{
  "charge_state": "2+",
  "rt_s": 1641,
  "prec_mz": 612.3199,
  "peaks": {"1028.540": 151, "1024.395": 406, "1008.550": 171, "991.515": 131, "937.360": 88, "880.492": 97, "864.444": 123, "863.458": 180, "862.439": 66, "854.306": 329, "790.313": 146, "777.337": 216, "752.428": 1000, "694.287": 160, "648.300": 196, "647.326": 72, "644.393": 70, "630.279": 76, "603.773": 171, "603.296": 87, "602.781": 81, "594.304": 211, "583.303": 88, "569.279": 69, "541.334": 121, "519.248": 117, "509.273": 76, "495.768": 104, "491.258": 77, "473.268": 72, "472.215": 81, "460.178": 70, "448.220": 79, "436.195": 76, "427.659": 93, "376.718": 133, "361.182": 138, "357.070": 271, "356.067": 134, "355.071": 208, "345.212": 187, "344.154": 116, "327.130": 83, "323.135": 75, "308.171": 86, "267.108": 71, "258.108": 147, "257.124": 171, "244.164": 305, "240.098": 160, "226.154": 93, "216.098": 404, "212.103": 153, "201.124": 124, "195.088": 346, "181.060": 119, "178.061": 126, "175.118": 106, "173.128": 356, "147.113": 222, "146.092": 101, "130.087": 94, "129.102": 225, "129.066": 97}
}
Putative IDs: {"SQQQPNPVTPK": 0.99}
Explained intensity: 37%
Bonds covered: 7 of 10
Peak annotations:
ion	m/z
y1	147.113
y2	244.164
y3	345.212
y5	541.334
y7	752.428
y7²⁺	376.718
y8	880.492
y9	1008.550
b2	216.098
b3	344.154
b4	472.215
y1-H2O	129.102
y1-NH3	130.087
y2-H2O	226.154
y8-NH3	863.458
y9-NH3	991.515
y9-H2O²⁺	495.768
b3-NH3	327.130
internal PNPVT	509.273

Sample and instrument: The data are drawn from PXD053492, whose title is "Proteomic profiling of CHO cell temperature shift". The sample comes from Cricetulus griseus. Recorded for this sample: strain: CHO-K1 (monoclonal antibody producing); material: cells; medium: SFM-II; treatment: temperature shift to 31 °C. The proteins underwent trypsin digestion. Fragment spectra were generated by HCD and measured on Orbitrap Eclipse.